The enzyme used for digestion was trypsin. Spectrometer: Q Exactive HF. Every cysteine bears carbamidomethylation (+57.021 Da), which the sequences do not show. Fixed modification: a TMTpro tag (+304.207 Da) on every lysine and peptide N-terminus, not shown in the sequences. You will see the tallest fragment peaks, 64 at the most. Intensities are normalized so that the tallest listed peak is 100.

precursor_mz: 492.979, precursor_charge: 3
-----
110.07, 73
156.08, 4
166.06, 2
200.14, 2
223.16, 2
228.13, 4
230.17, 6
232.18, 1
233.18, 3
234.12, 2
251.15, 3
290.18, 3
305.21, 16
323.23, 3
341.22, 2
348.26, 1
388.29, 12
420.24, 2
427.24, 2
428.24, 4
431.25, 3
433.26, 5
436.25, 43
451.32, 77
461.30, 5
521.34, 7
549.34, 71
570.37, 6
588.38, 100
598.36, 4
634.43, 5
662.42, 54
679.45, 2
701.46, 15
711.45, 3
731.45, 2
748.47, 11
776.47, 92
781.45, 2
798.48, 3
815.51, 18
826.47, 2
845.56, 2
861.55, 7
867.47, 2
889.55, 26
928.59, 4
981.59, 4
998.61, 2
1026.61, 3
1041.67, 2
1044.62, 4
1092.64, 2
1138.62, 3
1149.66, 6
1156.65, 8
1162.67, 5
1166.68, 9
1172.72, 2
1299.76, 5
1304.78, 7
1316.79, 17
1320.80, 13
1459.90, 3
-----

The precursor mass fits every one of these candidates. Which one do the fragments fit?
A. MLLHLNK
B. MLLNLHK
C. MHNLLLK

Answer: B
b and y ions matched: 9 for A, 13 for B and 5 for C.

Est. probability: 99%
Matched peaks:
588.38: y(2)
776.47: b(4)
451.32: y(1)
110.07: H immonium
549.34: b(2)
662.42: b(3)
436.25: b(1)
889.55: b(5)
815.51: y(4)
305.21: intact tag
701.46: y(3)
748.47: a(4)
521.34: y(6)++
861.55: a(5)
570.37: y(2)-H2O
634.43: a(3)
928.59: y(5)
228.13: int LN
251.15: int LH
798.48: y(4)-NH3
1026.61: b(6)
200.14: int LN-CO
341.22: int LLN
998.61: a(6)
1041.67: y(6)
223.16: int LH-CO